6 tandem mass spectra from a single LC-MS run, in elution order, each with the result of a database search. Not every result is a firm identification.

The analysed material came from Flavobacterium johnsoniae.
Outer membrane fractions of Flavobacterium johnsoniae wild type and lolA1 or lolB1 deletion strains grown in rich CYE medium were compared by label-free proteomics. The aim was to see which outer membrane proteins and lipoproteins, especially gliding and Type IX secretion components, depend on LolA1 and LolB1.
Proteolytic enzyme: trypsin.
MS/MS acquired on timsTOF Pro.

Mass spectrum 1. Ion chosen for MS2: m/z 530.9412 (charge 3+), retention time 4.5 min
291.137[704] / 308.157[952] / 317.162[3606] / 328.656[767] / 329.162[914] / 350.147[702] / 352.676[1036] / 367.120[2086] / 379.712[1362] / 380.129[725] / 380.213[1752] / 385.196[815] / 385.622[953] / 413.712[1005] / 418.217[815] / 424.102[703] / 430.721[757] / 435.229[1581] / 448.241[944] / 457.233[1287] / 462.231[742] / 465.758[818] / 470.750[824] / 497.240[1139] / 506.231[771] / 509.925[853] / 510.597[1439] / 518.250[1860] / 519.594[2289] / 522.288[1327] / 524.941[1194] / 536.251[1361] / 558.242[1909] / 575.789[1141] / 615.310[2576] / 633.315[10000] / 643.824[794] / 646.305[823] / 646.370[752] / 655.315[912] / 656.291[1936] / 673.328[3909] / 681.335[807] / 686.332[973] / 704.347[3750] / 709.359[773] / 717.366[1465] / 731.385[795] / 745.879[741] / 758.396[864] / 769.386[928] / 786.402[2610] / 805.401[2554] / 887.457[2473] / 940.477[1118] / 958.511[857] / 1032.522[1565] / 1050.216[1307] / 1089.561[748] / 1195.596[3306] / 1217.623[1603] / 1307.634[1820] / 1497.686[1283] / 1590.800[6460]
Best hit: TGNTK[+57.0215]NITAPHDHK
Probability correct: 65%
Lower-ranked matches: [+57.0215]-TGNTKNITAPHDHK 5%
The doubt is over which residue is modified.
Labelled peaks (first sequence):
291.137[704] = ? / 308.157[952] = y5-H2O++ / 317.162[3606] = y5++ / 328.656[767] = b6-NH3++ / 329.162[914] = ? / 350.147[702] = internal-PHD / 352.676[1036] = y6++ / 367.120[2086] = ? / 379.712[1362] = ? / 380.129[725] = ? / 380.213[1752] = ? / 385.196[815] = b7-NH3++ / 385.622[953] = ? / 413.712[1005] = ? / 418.217[815] = ? / 424.102[703] = ? / 430.721[757] = ? / 435.229[1581] = b8-H2O++ / 448.241[944] = ? / 457.233[1287] = ? / 462.231[742] = ? / 465.758[818] = ? / 470.750[824] = b9-H2O++ / 497.240[1139] = ? / 506.231[771] = ? / 509.925[853] = ? / 510.597[1439] = ? / 518.250[1860] = y4-H2O / 519.594[2289] = ? / 522.288[1327] = ? / 524.941[1194] = precursor-H2O+++ / 536.251[1361] = y4 / 558.242[1909] = ? / 575.789[1141] = ? / 615.310[2576] = y5-H2O / 633.315[10000] = y5 / 643.824[794] = ? / 646.305[823] = ? / 646.370[752] = ? / 655.315[912] = b6-H2O / 656.291[1936] = b6-NH3 / 673.328[3909] = b6 / 681.335[807] = ? / 686.332[973] = y6-H2O / 704.347[3750] = y6 / 709.359[773] = ? / 717.366[1465] = ? / 731.385[795] = ? / 745.879[741] = ? / 758.396[864] = ? / 769.386[928] = b7-NH3 / 786.402[2610] = b7 / 805.401[2554] = y7 / 887.457[2473] = b8 / 940.477[1118] = b9-H2O / 958.511[857] = b9 / 1032.522[1565] = y9 / 1050.216[1307] = ? / 1089.561[748] = ? / 1195.596[3306] = ? / 1217.623[1603] = y10 / 1307.634[1820] = b12 / 1497.686[1283] = ? / 1590.800[6460] = precursor

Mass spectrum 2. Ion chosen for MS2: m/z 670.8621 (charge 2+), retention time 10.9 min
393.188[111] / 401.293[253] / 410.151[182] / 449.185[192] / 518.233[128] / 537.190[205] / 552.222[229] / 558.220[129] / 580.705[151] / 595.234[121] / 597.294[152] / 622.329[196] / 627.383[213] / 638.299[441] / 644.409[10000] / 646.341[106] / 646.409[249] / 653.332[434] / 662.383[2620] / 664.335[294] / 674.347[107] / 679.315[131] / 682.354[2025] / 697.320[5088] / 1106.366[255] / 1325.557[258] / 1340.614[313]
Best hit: unknown

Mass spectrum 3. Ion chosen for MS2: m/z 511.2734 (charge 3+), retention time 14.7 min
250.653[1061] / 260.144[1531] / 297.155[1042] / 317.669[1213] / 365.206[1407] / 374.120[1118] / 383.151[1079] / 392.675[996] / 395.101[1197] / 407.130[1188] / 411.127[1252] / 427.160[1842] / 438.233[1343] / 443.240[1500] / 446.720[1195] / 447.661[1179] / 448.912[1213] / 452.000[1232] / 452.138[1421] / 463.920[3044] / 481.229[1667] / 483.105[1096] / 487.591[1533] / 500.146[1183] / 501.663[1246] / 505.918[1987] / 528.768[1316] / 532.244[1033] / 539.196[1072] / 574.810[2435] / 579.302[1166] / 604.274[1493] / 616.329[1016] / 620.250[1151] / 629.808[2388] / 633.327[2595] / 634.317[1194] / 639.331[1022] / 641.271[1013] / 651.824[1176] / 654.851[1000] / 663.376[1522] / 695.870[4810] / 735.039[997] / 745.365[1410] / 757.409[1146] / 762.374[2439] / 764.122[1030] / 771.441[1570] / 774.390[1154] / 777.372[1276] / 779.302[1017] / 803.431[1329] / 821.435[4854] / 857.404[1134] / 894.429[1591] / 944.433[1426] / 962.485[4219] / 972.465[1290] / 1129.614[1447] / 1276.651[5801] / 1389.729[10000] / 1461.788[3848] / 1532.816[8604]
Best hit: AALEK[+57.0215]SLEDTKNR
Probability correct: 55%
Lower-ranked matches: AALE[+57.0215]KSLEDTKNR 5%
The doubt is over which residue is modified.
Labelled peaks (first sequence):
250.653[1061] = y4-H2O++ / 260.144[1531] = ? / 297.155[1042] = ? / 317.669[1213] = ? / 365.206[1407] = ? / 374.120[1118] = ? / 383.151[1079] = ? / 392.675[996] = ? / 395.101[1197] = ? / 407.130[1188] = ? / 411.127[1252] = ? / 427.160[1842] = ? / 438.233[1343] = y7++ / 443.240[1500] = ? / 446.720[1195] = ? / 447.661[1179] = ? / 448.912[1213] = ? / 452.000[1232] = ? / 452.138[1421] = ? / 463.920[3044] = ? / 481.229[1667] = ? / 483.105[1096] = ? / 487.591[1533] = y12+++ / 500.146[1183] = ? / 501.663[1246] = ? / 505.918[1987] = ? / 528.768[1316] = ? / 532.244[1033] = ? / 539.196[1072] = ? / 574.810[2435] = ? / 579.302[1166] = ? / 604.274[1493] = ? / 616.329[1016] = ? / 620.250[1151] = ? / 629.808[2388] = ? / 633.327[2595] = y5 / 634.317[1194] = ? / 639.331[1022] = ? / 641.271[1013] = ? / 651.824[1176] = ? / 654.851[1000] = ? / 663.376[1522] = ? / 695.870[4810] = ? / 735.039[997] = ? / 745.365[1410] = ? / 757.409[1146] = ? / 762.374[2439] = y6 / 764.122[1030] = ? / 771.441[1570] = ? / 774.390[1154] = ? / 777.372[1276] = ? / 779.302[1017] = ? / 803.431[1329] = ? / 821.435[4854] = ? / 857.404[1134] = ? / 894.429[1591] = ? / 944.433[1426] = ? / 962.485[4219] = y8 / 972.465[1290] = ? / 1129.614[1447] = ? / 1276.651[5801] = y10 / 1389.729[10000] = y11 / 1461.788[3848] = ? / 1532.816[8604] = ?

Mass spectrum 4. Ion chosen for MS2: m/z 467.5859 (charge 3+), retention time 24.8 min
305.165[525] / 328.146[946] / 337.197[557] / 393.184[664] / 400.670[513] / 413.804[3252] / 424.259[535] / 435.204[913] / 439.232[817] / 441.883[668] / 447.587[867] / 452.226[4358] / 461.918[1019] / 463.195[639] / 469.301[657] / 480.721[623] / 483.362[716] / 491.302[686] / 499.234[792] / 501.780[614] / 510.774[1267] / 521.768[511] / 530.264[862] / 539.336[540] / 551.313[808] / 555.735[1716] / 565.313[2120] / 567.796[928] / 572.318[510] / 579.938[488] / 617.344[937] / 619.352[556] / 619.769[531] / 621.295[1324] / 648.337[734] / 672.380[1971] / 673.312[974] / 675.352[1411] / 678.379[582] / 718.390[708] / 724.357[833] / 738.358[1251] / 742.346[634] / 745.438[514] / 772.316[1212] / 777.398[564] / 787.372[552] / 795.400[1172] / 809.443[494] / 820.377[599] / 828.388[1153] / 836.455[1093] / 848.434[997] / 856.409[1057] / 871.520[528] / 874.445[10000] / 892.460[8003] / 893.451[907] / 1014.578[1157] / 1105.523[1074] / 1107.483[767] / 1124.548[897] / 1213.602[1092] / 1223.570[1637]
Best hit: unidentified

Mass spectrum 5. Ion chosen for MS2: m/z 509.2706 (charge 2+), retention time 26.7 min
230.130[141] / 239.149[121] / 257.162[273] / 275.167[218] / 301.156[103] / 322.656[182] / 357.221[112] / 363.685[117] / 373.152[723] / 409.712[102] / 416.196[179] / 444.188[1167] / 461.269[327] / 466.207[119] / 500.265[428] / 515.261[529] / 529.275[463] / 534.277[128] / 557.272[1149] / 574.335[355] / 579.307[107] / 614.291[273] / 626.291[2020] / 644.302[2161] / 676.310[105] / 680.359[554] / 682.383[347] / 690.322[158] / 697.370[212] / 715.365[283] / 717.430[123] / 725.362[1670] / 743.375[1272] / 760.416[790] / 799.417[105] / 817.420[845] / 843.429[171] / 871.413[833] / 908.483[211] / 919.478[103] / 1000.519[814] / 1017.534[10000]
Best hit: QFD[-18.0106]ALSVQK
Probability correct: 25%
Labelled peaks:
230.130[141] = ? / 239.149[121] = ? / 257.162[273] = y2-H2O / 275.167[218] = y2 / 301.156[103] = ? / 322.656[182] = ? / 357.221[112] = ? / 363.685[117] = ? / 373.152[723] = b3 / 409.712[102] = ? / 416.196[179] = a4 / 444.188[1167] = b4 / 461.269[327] = y4 / 466.207[119] = ? / 500.265[428] = precursor-H2O++ / 515.261[529] = ? / 529.275[463] = a5 / 534.277[128] = ? / 557.272[1149] = b5 / 574.335[355] = ? / 579.307[107] = ? / 614.291[273] = ? / 626.291[2020] = b6-H2O / 644.302[2161] = b6 / 676.310[105] = ? / 680.359[554] = ? / 682.383[347] = ? / 690.322[158] = ? / 697.370[212] = ? / 715.365[283] = ? / 717.430[123] = ? / 725.362[1670] = b7-H2O / 743.375[1272] = b7 / 760.416[790] = ? / 799.417[105] = ? / 817.420[845] = ? / 843.429[171] = ? / 871.413[833] = ? / 908.483[211] = ? / 919.478[103] = ? / 1000.519[814] = ? / 1017.534[10000] = precursor

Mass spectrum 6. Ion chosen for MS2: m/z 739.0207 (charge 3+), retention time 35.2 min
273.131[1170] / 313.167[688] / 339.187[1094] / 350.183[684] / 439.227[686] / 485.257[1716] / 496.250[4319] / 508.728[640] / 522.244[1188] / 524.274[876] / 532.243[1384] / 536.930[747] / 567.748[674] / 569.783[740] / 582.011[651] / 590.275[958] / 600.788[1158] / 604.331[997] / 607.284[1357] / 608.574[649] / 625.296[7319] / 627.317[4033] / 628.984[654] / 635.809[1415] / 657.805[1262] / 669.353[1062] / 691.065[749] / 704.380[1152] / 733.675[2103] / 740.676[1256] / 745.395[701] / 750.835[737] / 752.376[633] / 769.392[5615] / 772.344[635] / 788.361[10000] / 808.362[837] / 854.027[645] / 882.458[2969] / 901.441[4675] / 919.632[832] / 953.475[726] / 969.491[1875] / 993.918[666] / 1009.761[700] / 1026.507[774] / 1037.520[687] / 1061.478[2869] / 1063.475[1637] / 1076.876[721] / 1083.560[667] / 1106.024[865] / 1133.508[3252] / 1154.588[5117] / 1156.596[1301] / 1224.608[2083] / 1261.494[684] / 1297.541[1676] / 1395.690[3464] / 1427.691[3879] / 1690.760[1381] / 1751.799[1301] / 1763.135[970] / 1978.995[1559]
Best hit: KYTAYAALSNAC[+57.0215]LYEGTYR
Probability correct: 99%
PTMs: carbamidomethylation on C12; Formula: C99H147N25O31S; Error: -0.6 ppm; Intensity explained: 56%; Cleavage: one end was not made by the enzyme
Labelled peaks:
273.131[1170] = ? / 313.167[688] = ? / 339.187[1094] = ? / 350.183[684] = ? / 439.227[686] = y3 / 485.257[1716] = b9++ / 496.250[4319] = y4 / 508.728[640] = ? / 522.244[1188] = y8-H2O++ / 524.274[876] = ? / 532.243[1384] = ? / 536.930[747] = ? / 567.748[674] = ? / 569.783[740] = ? / 582.011[651] = ? / 590.275[958] = ? / 600.788[1158] = ? / 604.331[997] = ? / 607.284[1357] = y5-H2O / 608.574[649] = ? / 625.296[7319] = y5 / 627.317[4033] = b5 / 628.984[654] = ? / 635.809[1415] = ? / 657.805[1262] = b12++ / 669.353[1062] = ? / 691.065[749] = ? / 704.380[1152] = ? / 733.675[2103] = ? / 740.676[1256] = ? / 745.395[701] = ? / 750.835[737] = y13-NH3++ / 752.376[633] = b7-NH3 / 769.392[5615] = b7 / 772.344[635] = ? / 788.361[10000] = y6 / 808.362[837] = ? / 854.027[645] = ? / 882.458[2969] = b8 / 901.441[4675] = y7 / 919.632[832] = ? / 953.475[726] = ? / 969.491[1875] = b9 / 993.918[666] = ? / 1009.761[700] = ? / 1026.507[774] = ? / 1037.520[687] = ? / 1061.478[2869] = y8 / 1063.475[1637] = ? / 1076.876[721] = ? / 1083.560[667] = b10 / 1106.024[865] = ? / 1133.508[3252] = ? / 1154.588[5117] = b11 / 1156.596[1301] = ? / 1224.608[2083] = ? / 1261.494[684] = ? / 1297.541[1676] = ? / 1395.690[3464] = ? / 1427.691[3879] = b13 / 1690.760[1381] = ? / 1751.799[1301] = y15 / 1763.135[970] = ? / 1978.995[1559] = ?